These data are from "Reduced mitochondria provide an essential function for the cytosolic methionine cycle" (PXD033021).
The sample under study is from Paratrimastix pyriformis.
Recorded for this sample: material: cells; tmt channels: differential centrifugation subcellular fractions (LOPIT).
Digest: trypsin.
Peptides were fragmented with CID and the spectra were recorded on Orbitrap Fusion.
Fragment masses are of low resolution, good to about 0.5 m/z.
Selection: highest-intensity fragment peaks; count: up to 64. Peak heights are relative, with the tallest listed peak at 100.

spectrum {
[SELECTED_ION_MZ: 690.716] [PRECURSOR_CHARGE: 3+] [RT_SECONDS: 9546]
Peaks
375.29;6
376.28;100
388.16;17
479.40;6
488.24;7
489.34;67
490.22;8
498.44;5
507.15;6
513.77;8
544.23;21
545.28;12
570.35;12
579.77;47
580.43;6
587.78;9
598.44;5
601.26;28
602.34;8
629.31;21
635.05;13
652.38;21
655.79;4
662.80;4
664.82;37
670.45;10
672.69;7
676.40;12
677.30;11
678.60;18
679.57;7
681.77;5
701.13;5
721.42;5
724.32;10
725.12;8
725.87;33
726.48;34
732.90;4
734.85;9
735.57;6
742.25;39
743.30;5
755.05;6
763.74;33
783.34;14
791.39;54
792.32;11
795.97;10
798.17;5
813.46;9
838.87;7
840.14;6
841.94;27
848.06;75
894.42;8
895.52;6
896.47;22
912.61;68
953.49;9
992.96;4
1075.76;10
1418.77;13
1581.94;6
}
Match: NTTAQLIAVYVDEYLK(+229.16)
Estimated confidence: 99%
Other candidates: n/a
Elemental formula: C92[13C]4H153N20[15N]O29
Monoisotopic mass: 2069.1248 Da
Explained intensity: 64%
Cleavages seen: 10 of 15
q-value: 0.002
From protein: Cullin 1 (PAPYR_2292, A0ABQ8UQZ9)
Neutral mass: 2069.126 Da
Peaks accounted for: 376.28 y1, 489.34 y2, 652.38 y3, 896.47 y5, 498.44 y6^2+, 579.77 y7^2+, 664.82 y9^2+, 721.42 y10^2+, 841.94 y12^2+, 388.16 b4, 742.25 b7, 813.46 b8, 912.61 b9, 587.78 b11^2+, 1418.77 b13, 1581.94 b14, 791.39 b14^2+, 848.06 b15^2+, 724.32 b7-18, 894.42 b9-18, 838.87 b15-18^2+, 488.24 a5, 601.26 a6, 629.31 b6 or y8^2+, 490.22 y2 isotope, 743.30 b7 isotope